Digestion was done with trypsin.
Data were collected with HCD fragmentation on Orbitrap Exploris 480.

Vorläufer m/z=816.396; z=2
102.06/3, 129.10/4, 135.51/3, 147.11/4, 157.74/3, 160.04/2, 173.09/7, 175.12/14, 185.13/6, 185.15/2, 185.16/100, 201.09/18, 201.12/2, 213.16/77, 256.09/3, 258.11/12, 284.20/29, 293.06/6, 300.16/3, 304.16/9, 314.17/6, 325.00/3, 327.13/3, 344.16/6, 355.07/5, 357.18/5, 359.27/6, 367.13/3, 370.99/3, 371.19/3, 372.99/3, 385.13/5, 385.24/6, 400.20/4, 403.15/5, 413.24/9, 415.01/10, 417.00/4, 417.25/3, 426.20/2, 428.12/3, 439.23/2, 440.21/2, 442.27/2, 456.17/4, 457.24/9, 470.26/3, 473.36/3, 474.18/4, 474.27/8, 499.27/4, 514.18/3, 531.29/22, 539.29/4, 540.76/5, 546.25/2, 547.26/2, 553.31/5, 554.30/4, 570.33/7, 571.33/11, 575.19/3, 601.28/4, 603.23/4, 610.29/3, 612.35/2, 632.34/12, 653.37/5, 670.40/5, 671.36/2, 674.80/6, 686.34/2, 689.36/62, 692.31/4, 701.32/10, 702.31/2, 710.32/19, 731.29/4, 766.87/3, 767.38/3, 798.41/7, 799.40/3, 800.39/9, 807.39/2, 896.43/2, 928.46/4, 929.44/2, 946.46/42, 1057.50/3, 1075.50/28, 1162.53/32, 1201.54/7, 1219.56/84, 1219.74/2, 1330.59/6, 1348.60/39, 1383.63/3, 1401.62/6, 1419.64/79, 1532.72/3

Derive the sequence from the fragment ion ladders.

The precursor is at m/z 816.396, its charge is 2+, and its neutral mass is 1630.777 Da.

From the C-terminus, the y series, with water plus one proton (19.018) as its origin:
y1 175.12: +156.10 = R
y2 304.16: +129.04 = E
y3 417.25: +113.09 = L/I
y4 474.27: +57.02 = G
y5 531.29: +57.02 = G
y6 632.34: +101.05 = T
y7 689.36: +57.02 = G
y9 946.46: +257.10 = maybe A + W, or C(+57.02) + P, or E + Q; order not shown
y10 1075.50: +129.04 = E
y11 1162.53: +87.03 = S
y12 1219.56: +57.03 = G
y13 1348.60: +129.04 = E
y14 1419.64: +71.04 = A
y15 1532.72: +113.08 = L/I
Interval from the last y ion to the full peptide (MH+): 99.06 = V

b-ion series, N-terminus onward, starting at 1.007 (a proton):
b2 213.16: +212.15 = maybe L/I + V; order not shown
b3 284.20: +71.04 = A
b4 413.24: +129.04 = E
b5 470.26: +57.02 = G
b7 686.34: +216.08 = maybe D + T, or E + S; order not shown

Partial sequence: VLAEGSE<gap 257.10>GTGGLER. L stands for leucine or isoleucine, which have the same mass.

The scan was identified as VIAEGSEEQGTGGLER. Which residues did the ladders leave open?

257.10: EQ, 257.101 by calculation
Whole peptide: calculated 1630.780 Da, measured 1630.777.

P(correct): 99%
Matched peaks: 102.06 imm. E; 173.09 internal AE-28; 175.12 y1; 185.13 internal IA; 185.16 a2; 201.09 internal AE; 213.16 b2; 258.11 internal EQ; 284.20 b3; 300.16 internal GLE; 304.16 y2; 314.17 internal IAE; 344.16 internal QGTG; 357.18 internal GGLE; 371.19 internal IAEG; 385.24 a4; 403.15 internal EGSE; 413.24 b4; 417.25 y3; 442.27 a5; 457.24 y4-17; 470.26 b5; 474.18 internal SEEQ; 474.27 y4; 531.29 y5; 539.29 b6-18; 601.28 y12-18(2+); 610.29 y12(2+); 632.34 y6; 674.80 y13(2+); 686.34 b7; 689.36 y7; 701.32 y14-18(2+); 710.32 y14(2+); 766.87 y15(2+); 767.38 y15(2+) 13C; 799.40 y8-18; 800.39 y8-17; 807.39 precursor-18(2+); 928.46 y9-18; 929.44 y9-17; 946.46 y9; 1057.50 y10-18; 1075.50 y10; 1162.53 y11; 1201.54 y12-18; 1219.56 y12; 1330.59 y13-18; 1348.60 y13; 1401.62 y14-18; 1419.64 y14; 1532.72 y15